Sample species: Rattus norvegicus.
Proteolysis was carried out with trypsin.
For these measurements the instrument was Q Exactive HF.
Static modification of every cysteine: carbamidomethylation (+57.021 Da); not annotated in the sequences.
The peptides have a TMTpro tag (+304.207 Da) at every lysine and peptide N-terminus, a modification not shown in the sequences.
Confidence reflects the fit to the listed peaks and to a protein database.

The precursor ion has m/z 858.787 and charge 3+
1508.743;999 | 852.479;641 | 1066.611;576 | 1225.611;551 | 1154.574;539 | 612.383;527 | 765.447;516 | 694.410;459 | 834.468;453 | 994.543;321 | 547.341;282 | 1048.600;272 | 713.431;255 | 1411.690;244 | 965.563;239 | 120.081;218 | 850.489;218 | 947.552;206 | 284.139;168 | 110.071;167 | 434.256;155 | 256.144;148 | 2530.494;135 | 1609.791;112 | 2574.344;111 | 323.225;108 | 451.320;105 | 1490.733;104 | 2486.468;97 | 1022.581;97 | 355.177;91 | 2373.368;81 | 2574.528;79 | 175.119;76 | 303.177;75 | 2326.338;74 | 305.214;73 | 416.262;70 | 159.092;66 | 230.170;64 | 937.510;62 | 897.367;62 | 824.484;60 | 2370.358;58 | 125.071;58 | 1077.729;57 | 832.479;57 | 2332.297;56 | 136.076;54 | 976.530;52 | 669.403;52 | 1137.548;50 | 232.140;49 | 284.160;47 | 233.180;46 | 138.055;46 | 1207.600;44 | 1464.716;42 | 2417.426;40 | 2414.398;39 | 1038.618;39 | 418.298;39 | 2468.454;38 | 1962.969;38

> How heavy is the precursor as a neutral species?
Taking the proton mass 1.00728 off the m/z and then multiplying by 3 gives 2573.339 Da.

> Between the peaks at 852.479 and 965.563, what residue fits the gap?
That is a gap of 113.084, so it matches leucine or isoleucine (L/I) (residue mass 113.084).

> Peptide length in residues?
21 amino acid residues.

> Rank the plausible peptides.
* ELFASLTPWACGSHTPVLAGR, very high, 99%

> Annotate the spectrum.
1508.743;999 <y14> | 852.479;641 <b5> | 1066.611;576 <b7> | 1225.611;551 <y12> | 1154.574;539 <y11> | 612.383;527 <y6> | 765.447;516 <b4> | 694.410;459 <b3> | 834.468;453 <b5-H2O> | 994.543;321 <y10> | 547.341;282 <b2> | 1048.600;272 <b7-H2O> | 713.431;255 <y7> | 1411.690;244 <y13> | 965.563;239 <b6> | 120.081;218 <immonium F> | 850.489;218 <y8> | 947.552;206 <b6-H2O> | 284.139;168 <int PW> | 110.071;167 <immonium H> | 434.256;155 <b1> | 256.144;148 <int PW-CO> | 2530.494;135 <?> | 1609.791;112 <y15> | 2574.344;111 <parent> | 323.225;108 <?> | 451.320;105 <?> | 1490.733;104 <y14-H2O> | 2486.468;97 <?> | 1022.581;97 <?> | 355.177;91 <int PWA> | 2373.368;81 <?> | 2574.528;79 <?> | 175.119;76 <y1> | 303.177;75 <y3> | 2326.338;74 <?> | 305.214;73 <intact tag> | 416.262;70 <y4> | 159.092;66 <immonium W> | 230.170;64 <?> | 937.510;62 <?> | 897.367;62 <?> | 824.484;60 <a5> | 2370.358;58 <?> | 125.071;58 <?> | 1077.729;57 <?> | 832.479;57 <y8-H2O> | 2332.297;56 <?> | 136.076;54 <?> | 976.530;52 <y10-H2O> | 669.403;52 <?> | 1137.548;50 <y11-NH3> | 232.140;49 <y2> | 284.160;47 <?> | 233.180;46 <?> | 138.055;46 <?> | 1207.600;44 <y12-H2O> | 1464.716;42 <?> | 2417.426;40 <?> | 2414.398;39 <?> | 1038.618;39 <a7> | 418.298;39 <?> | 2468.454;38 <?> | 1962.969;38 <b15>

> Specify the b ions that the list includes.
b1, b2, b3, b4, b5, b6, b7 and b15.

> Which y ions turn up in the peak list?
y1, y2, y3, y4, y6, y7, y8, y10, y11, y12, y13, y14 and y15.

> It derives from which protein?
TBC1 domain family member 9B (Tbc1d9b, F1LRL4), residues 867 to 887 (shared; other genes: 1).